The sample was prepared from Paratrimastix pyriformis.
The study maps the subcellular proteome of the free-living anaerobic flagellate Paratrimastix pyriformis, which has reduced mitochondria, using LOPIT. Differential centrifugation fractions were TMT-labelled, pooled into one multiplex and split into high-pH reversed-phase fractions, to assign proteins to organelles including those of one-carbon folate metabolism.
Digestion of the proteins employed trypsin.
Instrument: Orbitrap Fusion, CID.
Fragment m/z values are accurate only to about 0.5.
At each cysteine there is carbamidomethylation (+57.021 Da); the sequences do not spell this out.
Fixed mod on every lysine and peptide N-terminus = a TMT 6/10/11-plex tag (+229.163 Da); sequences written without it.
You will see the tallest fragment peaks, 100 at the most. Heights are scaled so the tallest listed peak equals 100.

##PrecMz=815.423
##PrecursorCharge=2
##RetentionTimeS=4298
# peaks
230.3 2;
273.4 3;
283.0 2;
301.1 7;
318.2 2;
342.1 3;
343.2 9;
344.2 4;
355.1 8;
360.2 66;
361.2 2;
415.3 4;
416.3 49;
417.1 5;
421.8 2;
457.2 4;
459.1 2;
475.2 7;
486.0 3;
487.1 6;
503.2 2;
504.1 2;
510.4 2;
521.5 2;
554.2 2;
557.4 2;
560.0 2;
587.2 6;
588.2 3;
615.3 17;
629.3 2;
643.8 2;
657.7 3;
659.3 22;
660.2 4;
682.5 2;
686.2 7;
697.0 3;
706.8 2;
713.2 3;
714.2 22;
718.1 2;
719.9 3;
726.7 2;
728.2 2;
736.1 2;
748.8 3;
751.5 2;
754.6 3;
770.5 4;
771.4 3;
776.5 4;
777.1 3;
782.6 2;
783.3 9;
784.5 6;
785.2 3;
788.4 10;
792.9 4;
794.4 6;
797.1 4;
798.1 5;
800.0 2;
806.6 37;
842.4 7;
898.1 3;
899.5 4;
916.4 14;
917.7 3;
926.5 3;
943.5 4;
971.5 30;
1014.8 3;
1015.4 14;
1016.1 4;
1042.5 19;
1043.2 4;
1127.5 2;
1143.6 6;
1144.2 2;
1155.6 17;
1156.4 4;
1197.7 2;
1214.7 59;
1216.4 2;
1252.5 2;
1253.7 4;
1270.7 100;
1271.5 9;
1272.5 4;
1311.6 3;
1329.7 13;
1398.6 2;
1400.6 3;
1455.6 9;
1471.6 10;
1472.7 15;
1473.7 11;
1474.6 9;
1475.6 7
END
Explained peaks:
- 360.2: y3 +QGR
- 475.2: y4 +D
- 659.3: y6 +AI
- 788.4: y7 +E
- 916.4: y8 +Q
- 1015.4: y9 +V
- 1143.6: y10 +Q
- 1214.7: y11 +A
- 1329.7: y12 +D
- 301.1: b1 +A
- 416.3: b2 +D
- 487.1: b3 +A
- 615.3: b4 +Q
- 714.2: b5 +V
- 842.4: b6 +Q
- 971.5: b7 +E
- 1042.5: b8 +A
- 1155.6: b9 +I
- 1270.7: b10 +D
- 1398.6: b11 +Q
- 1455.6: b12 +G
- 342.1: y3-H2O
- 343.2: y3-NH3
- 457.2: y4-H2O
- 899.5: y8-NH3
- 1311.6: y12-H2O
- 1252.5: b10-H2O
- 1253.7: b10-NH3
- 806.6: prec-H2O(2+)
- 361.2: y3 iso1
- 417.1: b2 iso1
- 660.2: y6 iso1
- 1156.4: b9 iso1
- 1271.5: b10 iso1
Peptide call: ADAQVQEAIDQGR
Match confidence: secure, 99%
Alternative assignments: -
Modifications: only the fixed ones | Matched intensity: 70% | Protein: Uncharacterized protein (PAPYR_629, A0ABQ8UZ27)